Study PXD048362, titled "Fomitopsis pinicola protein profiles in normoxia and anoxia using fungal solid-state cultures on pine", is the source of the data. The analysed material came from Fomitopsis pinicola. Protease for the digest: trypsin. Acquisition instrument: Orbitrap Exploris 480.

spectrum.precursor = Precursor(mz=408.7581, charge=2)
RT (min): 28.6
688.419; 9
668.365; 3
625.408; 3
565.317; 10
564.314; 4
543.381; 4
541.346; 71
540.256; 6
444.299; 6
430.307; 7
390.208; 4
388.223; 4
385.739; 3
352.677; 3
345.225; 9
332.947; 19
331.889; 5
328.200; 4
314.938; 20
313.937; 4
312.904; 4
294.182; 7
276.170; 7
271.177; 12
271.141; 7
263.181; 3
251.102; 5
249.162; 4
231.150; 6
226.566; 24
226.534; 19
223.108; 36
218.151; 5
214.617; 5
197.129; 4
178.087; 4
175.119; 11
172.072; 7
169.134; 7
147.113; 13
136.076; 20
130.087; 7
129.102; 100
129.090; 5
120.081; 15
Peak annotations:
ion	m/z
y1 +R	175.12
y3 +LG	345.23
y5 +PV	541.35
y5++	271.18
y6 +F	688.42
b2 +KF	276.17
y3-NH3	328.20
imm(F)	120.08
Call: KFPVLGR
Conf.: very high, 98%
Mods: none | Elemental formula: C39H65N11O8 | Calculated mass: 815.5018 Da | Precursor error: -0.1 ppm | Protein match: Succinate dehydrogenase [ubiquinone] cytochrome b small subunit (FOMPIDRAFT_1037709, S8FHQ6) | Location: 124-130 | Neutral mass: 815.502 Da | Residues the ladder does not order: P3-V4, L5-G6